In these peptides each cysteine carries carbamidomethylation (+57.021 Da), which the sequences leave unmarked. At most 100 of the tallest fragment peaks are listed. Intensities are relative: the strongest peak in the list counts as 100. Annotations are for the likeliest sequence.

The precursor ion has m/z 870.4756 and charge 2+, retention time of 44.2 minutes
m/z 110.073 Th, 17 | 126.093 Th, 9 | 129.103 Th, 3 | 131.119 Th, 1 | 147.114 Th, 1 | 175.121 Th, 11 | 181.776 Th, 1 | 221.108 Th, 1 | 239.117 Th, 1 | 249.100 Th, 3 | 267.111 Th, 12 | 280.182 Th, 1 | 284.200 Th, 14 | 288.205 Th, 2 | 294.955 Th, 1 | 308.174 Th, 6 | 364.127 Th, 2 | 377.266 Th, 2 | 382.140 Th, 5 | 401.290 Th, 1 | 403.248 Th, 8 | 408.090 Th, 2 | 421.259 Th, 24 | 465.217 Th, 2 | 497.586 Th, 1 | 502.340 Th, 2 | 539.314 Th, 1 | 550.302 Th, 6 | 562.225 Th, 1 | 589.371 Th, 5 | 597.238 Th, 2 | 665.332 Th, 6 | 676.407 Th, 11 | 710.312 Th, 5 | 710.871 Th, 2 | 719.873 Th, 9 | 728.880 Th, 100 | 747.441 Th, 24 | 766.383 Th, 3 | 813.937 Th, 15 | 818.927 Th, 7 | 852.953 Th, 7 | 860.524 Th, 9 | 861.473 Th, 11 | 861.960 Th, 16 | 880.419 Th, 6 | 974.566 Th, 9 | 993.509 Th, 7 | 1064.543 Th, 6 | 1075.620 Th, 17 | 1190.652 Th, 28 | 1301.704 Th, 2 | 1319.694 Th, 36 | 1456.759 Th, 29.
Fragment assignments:
m/z 110.073: H immonium
m/z 175.121: y(1)
m/z 239.117: internal-HE-CO
m/z 249.100: internal-HE-H2O
m/z 267.111: internal-HE
m/z 284.200: b(2)
m/z 288.205: y(2)
m/z 364.127: internal-HED-H2O
m/z 382.140: internal-HED
m/z 401.290: y(3)
m/z 403.248: b(3)-H2O
m/z 421.259: b(3)
m/z 502.340: y(4)
m/z 550.302: b(4)
m/z 589.371: y(5)
m/z 665.332: b(5)
m/z 676.407: y(6)
m/z 719.873: y(13)-H2O++
m/z 728.880: y(13)++
m/z 747.441: y(7)
m/z 766.383: b(6)
m/z 860.524: y(8)
m/z 861.473: prec-H2O++
m/z 861.960: prec-NH3++
m/z 880.419: b(7)
m/z 974.566: y(9)
m/z 993.509: b(8)
m/z 1064.543: b(9)
m/z 1075.620: y(10)
m/z 1190.652: y(11)
m/z 1319.694: y(12)
m/z 1456.759: y(13)
Best match: [+42.0106]-LKHEDTNLASSTIIR (confidence 50%); else [+42.0106]-LKHEDTNLASSTLLR (confidence 50%)

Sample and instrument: The sample originates from Homo sapiens. Protease for the digest: trypsin. Fragmentation was carried out by HCD.